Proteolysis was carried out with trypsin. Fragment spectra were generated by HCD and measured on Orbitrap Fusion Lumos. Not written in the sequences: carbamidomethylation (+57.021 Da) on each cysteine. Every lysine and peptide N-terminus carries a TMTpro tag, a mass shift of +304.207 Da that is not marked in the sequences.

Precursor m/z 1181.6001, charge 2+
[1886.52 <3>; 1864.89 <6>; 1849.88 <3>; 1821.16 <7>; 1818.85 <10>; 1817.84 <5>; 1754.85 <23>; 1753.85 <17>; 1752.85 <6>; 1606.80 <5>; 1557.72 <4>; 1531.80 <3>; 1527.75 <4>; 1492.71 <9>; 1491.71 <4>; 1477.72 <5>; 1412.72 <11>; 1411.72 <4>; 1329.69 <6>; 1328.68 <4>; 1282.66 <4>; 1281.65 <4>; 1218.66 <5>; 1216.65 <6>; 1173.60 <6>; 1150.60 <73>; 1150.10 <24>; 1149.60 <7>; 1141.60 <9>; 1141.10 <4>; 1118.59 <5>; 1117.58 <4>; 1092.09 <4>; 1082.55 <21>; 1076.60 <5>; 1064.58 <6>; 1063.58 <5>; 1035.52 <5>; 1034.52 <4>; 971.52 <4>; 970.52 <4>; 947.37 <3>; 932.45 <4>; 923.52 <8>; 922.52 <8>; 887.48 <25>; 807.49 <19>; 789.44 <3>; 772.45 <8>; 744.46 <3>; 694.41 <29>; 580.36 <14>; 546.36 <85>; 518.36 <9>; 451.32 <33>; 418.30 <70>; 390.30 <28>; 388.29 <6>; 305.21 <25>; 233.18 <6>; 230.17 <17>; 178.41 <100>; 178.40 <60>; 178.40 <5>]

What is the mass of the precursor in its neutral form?
Neutral mass: 2361.186 Da; formula: (m/z − 1.00728) × 2.

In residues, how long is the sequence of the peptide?
Residue count: 14.

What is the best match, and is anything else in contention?
IQPEDM(ox)FVCDINEK
Certainty: 0.99

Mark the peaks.
305.21,intact tag
390.30,a1
418.30,b1
451.32,y1
518.36,a2
546.36,b2
580.36,y2
694.41,y3
744.46,a4
772.45,b4
807.49,y4
887.48,b5
922.52,y5
923.52,y5 isotope
970.52,b6-CH4SO
971.52,b6-CH4SO isotope
1034.52,b6
1082.55,y6
1117.58,b7-CH4SO
1118.59,b7-CH4SO isotope
1149.60,parent-CH4SO++
1216.65,b8-CH4SO
1328.68,y8
1411.72,y9-CH4SO
1491.71,b10-CH4SO
1752.85,y12-CH4SO

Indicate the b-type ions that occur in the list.
b1, b2, b4, b5 and b6.

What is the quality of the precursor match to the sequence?
The m/z calculates to 1181.5994, so the error is +0.6 ppm.